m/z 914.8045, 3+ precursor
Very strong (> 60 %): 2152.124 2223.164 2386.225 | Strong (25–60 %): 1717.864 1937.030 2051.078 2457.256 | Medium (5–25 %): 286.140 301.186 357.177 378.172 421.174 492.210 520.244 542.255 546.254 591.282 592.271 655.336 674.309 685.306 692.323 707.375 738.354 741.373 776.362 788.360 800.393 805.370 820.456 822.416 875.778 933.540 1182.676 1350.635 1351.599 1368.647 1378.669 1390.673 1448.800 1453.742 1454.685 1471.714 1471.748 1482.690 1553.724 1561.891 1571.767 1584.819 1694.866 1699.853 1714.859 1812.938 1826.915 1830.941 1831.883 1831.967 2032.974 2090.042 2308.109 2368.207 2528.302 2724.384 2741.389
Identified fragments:
m/z 301.186: y3 +PGK
m/z 707.375: y6 +DKY
m/z 820.456: y7 +I
m/z 933.540: y8 +I
m/z 1448.800: y13
m/z 1561.891: y14 +I
m/z 1937.030: y17 +PN[Deamidated]Y
m/z 2051.078: y18 +N
m/z 2152.124: y19 +T
m/z 2223.164: y20 +A
m/z 2386.225: y21 +Y
m/z 2457.256: y22 +A
m/z 2528.302: y23 +A
m/z 286.140: b3 +VDA
m/z 357.177: b4 +A
m/z 520.244: b5 +Y
m/z 591.282: b6 +A
m/z 692.323: b7 +T
m/z 1482.690: b14
m/z 2368.207: y21-18
m/z 674.309: b7-18
m/z 788.360: b8-18
m/z 1454.685: a14
m/z 421.174: int(DAAY)
Candidate: VDAAYATNPN[Deamidated]YITSDVIIIDKYPGK
Reliability: 95%
Formula: C125H192N28O41 | Mass error: +4.3 ppm | Matched intensity: 57% | Cleavages seen: 14 of 24 | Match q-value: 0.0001 | From protein: RagB/SusD family nutrient uptake outer membrane protein (D1632_03600, A0A3M7LG37)

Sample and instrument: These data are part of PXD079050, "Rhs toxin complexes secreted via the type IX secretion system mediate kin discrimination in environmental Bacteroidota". The sample derives from Chryseobacterium nematophagum. Conditions of this sample: material: culture supernatant (secreted proteins); genotype: wild type; time: overnight culture; extract: TCA precipitation. The protease used was trypsin. MS instrument: timsTOF HT.